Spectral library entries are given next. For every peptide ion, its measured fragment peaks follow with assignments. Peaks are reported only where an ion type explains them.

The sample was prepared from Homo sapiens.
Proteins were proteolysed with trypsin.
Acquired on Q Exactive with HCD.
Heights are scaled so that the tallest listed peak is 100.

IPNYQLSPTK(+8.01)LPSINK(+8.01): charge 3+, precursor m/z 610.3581
101.071	23	immonium Q
136.076	44	immonium Y
137.116	100	y1-H2O
155.127	29	y1
183.149	27	a2
211.144	18	b2
252.143	9	y2-NH3
269.169	34	y2
469.286	5	y4
507.319	9	y9 2+
549.313	11	y5-NH3
566.339	73	y5
572.660	11	y15 3+
616.305	20	b5
632.364	20	b11 2+
679.429	17	y6
1013.637	15	y9
1100.660	9	y10
Assignment confidence: 0.90

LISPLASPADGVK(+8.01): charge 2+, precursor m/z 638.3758
137.116	9	y1-H2O
155.127	12	y1
199.180	100	a2
227.175	49	b2
254.150	22	int(LAS-H2O)
272.161	12	int(LAS)
280.165	11	int(ISP-H2O)
282.181	11	int(PLA)
284.123	7	int(PAD)
296.197	3	b3-H2O
298.176	15	int(ISP)
311.216	27	y3
314.207	14	b3
341.145	6	int(PADG)
369.213	17	int(SPLA)
426.243	10	y4
440.213	3	int(PADGV)
481.774	19	y10 2+
516.282	3	y11-H2O 2+
525.287	3	y11 2+
594.333	46	y6
663.349	2	y7-H2O
681.366	41	y7
752.402	55	y8
865.486	29	y9
962.540	28	y10
1049.568	24	y11
Assignment confidence: 0.99

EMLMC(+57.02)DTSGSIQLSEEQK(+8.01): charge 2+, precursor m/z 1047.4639
101.071	18	immonium Q
102.055	5	a1
104.053	18	immonium M
133.043	7	immonium C(cam)
137.116	38	y1-H2O
155.127	11	y1
217.136	9	int(ML-CO)
233.095	55	a2
240.098	6	int(EQ-H2O)
242.150	7	int(IQ)
243.080	10	b2-H2O
245.132	8	int(ML)
258.107	6	int(EQ)
261.090	100	b2
266.159	18	y2-NH3
276.065	11	int(C(+57.02)D)
283.185	10	y2
292.078	6	int(MC(+57.02))
356.165	42	b3-H2O
359.102	6	int(C(+57.02)DT-H2O)
374.174	41	b3
376.172	6	int(MLM)
377.112	7	int(C(+57.02)DT)
394.217	9	y3-H2O
405.163	6	int(LMC(+57.02))
407.104	6	int(MC(+57.02)D)
412.224	8	y3
487.207	7	b4-H2O
541.269	27	y4
628.301	57	y5
741.384	22	y6
852.419	9	y7-NH3
869.432	11	y7
982.526	10	y8
1213.612	10	y11
1314.652	10	y12
1589.697	9	y14
Assignment confidence: 0.99